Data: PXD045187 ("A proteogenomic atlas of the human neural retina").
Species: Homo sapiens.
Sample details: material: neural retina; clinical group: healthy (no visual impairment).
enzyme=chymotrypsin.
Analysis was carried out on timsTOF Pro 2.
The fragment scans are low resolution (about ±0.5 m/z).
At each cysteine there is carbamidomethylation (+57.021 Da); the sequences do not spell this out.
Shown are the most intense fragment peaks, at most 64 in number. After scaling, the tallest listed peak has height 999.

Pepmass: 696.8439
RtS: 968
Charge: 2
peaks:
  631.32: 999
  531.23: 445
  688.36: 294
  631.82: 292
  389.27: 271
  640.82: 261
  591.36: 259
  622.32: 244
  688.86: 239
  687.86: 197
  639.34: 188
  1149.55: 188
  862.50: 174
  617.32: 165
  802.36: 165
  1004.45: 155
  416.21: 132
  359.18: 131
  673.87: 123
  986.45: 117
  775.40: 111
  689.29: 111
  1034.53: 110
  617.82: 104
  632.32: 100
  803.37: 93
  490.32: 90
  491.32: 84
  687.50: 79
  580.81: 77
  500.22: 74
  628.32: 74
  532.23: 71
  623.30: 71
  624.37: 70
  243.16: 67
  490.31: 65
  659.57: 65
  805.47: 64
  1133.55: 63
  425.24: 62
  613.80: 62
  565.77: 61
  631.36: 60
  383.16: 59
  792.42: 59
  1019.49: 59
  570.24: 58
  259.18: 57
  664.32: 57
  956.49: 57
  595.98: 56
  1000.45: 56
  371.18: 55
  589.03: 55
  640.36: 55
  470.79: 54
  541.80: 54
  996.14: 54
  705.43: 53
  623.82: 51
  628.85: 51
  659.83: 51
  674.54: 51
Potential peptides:
  DKDGDGTITTKEL, probability 99%
Modified residues: none
Mass error: -3.4 ppm
Share of listed intensity explained: 53%
Backbone bonds with an ion: 11 of 12
Protein match: Calmodulin-1 (CALM1, P0DP23)
Protein positions: 21-33
Measured neutral mass: 1391.673 Da
Residues whose order the peaks leave open: K11-E12
Labelled peaks: 389.27 is y3 +KEL | 490.32 is y4 +T | 591.36 is y5 +T | 805.47 is y7 +TI | 862.50 is y8 +G | 1034.53 is y10 +GD | 1149.55 is y11 +D | 639.34 is y12 2+ +K | 359.18 is b3 +DKD | 416.21 is b4 +G | 531.23 is b5 +D | 689.29 is b7 +GT | 802.36 is b8 +I | 1004.45 is b10 +TT | 631.32 is b12 2+ +KE | 243.16 is y2-H2O | 371.18 is y3-H2O | 687.50 is y6-NH3 | 570.24 is b6-H2O | 986.45 is b10-H2O | 687.86 is precursor-H2O 2+ | 532.23 is b5 isotope | 803.37 is b8 isotope